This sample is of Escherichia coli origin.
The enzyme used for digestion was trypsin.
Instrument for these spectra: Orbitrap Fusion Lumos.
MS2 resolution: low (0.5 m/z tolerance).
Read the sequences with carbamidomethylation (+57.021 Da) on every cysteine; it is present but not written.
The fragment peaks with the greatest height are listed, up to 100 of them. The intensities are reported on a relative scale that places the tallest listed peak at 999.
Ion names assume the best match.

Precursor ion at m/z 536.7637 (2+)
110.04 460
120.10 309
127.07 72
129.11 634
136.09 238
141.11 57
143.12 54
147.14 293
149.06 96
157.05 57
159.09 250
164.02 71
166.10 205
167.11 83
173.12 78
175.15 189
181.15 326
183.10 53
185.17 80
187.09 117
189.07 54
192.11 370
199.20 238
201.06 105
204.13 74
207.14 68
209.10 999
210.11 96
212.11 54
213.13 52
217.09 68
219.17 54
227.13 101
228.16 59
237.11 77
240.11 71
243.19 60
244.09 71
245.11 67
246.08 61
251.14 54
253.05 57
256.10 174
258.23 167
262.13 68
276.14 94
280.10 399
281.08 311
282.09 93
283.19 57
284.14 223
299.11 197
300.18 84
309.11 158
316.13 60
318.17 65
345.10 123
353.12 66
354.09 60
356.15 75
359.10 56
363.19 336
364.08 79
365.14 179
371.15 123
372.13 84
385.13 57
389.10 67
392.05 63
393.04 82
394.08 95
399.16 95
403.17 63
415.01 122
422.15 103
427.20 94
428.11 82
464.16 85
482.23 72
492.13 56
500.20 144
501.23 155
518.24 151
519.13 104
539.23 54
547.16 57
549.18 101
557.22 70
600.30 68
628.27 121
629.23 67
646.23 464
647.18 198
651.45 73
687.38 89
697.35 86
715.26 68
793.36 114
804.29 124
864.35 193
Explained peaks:
110.04 → immonium H
120.10 → immonium F
129.11 → y_1-H2O
147.14 → y_1
159.09 → immonium W
181.15 → a_2
209.10 → b_2
262.13 → b_3-H2O
276.14 → y_2
280.10 → b_3
363.19 → y_3
364.08 → y_3 M+1
399.16 → a_4 or b_7²⁺
427.20 → b_4
501.23 → y_8²⁺
549.18 → y_4
628.27 → y_5-H2O
646.23 → y_5
647.18 → y_5 M+1
793.36 → y_6
864.35 → y_7
Top candidate: AHAFPWSEK
Confidence: confident, 99%
Molecular formula: C51H69N13O13; Calculated monoisotopic mass: 1071.5138 Da; Error: -0.9 ppm; Cleavages seen: 8 of 8; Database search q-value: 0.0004; Neutral mass: 1071.513 Da